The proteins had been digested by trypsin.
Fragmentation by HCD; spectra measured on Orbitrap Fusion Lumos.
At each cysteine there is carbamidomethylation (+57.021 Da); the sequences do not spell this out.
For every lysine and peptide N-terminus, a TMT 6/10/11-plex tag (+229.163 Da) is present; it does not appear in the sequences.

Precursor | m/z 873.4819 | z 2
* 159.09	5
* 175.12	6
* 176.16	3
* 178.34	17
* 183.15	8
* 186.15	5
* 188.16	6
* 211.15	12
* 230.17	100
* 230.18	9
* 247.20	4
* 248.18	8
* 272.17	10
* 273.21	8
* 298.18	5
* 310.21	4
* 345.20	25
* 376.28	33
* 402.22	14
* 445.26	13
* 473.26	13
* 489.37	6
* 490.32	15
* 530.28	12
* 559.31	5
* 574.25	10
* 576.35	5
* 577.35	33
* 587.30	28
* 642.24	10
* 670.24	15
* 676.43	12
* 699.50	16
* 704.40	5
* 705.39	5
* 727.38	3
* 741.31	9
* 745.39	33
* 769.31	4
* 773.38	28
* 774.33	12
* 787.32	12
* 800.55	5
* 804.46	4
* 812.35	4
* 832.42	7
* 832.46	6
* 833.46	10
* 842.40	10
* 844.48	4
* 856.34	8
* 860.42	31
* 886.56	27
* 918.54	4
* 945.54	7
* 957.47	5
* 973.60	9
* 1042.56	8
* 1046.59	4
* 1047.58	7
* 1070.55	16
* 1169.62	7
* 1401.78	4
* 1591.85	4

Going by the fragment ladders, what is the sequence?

Since the precursor at m/z 873.4819 has charge 2+, its neutral mass is 1744.949 Da.

y ladder from the C-terminus, baseline water + proton = 19.018:
y1 376.28: +357.26 = K(+229.16)
y2 490.32: +114.04 = N
y3 577.35: +87.03 = S
y4 676.43: +99.08 = V
y6 886.56: +210.13 = a gap that may be L/I + P (this step gives no order)
y7 973.60: +87.04 = S
y(n) 1401.78: +428.18 = a gap, left open
The whole peptide (MH+) lies 344.18 above the last y ion, matching D with the terminal +229.16

Beginning at a proton (1.007), read the b ions from the N-terminus:
b1 345.20: +344.19 = D with the terminal +229.16
b2 402.22: +57.02 = G
b3 473.26: +71.04 = A
b4 530.28: +57.02 = G
b5 587.30: +57.02 = G
b6 773.38: +186.08 = W
b7 860.42: +87.04 = S
b8 957.47: +97.05 = P
b9 1070.55: +113.08 = L/I
b10 1169.62: +99.07 = V
Gap between the last b ion and the whole peptide (MH+, less water): 558.33 = a gap, left open

The spectrum is assigned to DGAGGWSPLVSNK, calculated mass 1744.951 Da. Telling L from I takes more than these masses.

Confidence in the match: very strong
What each peak is: imm(W) 159.09 | internal-PL-CO 183.15 | internal-PL 211.15 | whole tag 230.17 | internal-SPL 298.18 | internal-PLV 310.21 | b1 345.20 | y1 376.28 | b2 402.22 | a3 445.26 | b3 473.26 | y2 490.32 | b4 530.28 | a5 559.31 | y3 577.35 | b5 587.30 | y4 676.43 | a6 745.39 | b6 773.38 | a7 832.42 | b7-H2O 842.40 | b7 860.42 | y6 886.56 | b8 957.47 | y7 973.60 | a9 1042.56 | b9 1070.55 | b10 1169.62 | y12 1401.78